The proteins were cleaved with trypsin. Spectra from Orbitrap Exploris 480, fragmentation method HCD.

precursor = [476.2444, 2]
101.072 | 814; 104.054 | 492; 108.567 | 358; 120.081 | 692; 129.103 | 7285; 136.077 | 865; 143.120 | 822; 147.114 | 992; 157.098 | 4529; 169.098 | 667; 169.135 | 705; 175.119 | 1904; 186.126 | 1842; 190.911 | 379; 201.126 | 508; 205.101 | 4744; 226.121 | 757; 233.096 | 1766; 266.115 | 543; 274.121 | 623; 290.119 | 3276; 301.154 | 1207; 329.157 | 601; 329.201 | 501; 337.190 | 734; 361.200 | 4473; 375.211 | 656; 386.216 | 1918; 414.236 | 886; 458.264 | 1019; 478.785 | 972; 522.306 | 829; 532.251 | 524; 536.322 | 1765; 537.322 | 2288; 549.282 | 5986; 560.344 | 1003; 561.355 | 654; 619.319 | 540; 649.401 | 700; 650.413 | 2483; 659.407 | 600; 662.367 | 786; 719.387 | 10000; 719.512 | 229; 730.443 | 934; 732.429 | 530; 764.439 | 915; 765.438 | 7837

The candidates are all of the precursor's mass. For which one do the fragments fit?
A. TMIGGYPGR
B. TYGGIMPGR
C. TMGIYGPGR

Result: C, TMGIYGPGR. Matched b and y ion counts: 4 for A, 1 for B and 7 for C.

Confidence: 0.99
Explained peaks:
104.05 M immonium
136.08 Y immonium
175.12 y1
205.10 a2
233.10 b2
290.12 b3
386.22 y4
532.25 y5-NH3
549.28 y5
662.37 y6
719.39 y7
Probably co-isolated: GKDITFLR (2+), giving b2 186.13, b3 301.15, b4 414.24, y4 536.32, y6 764.44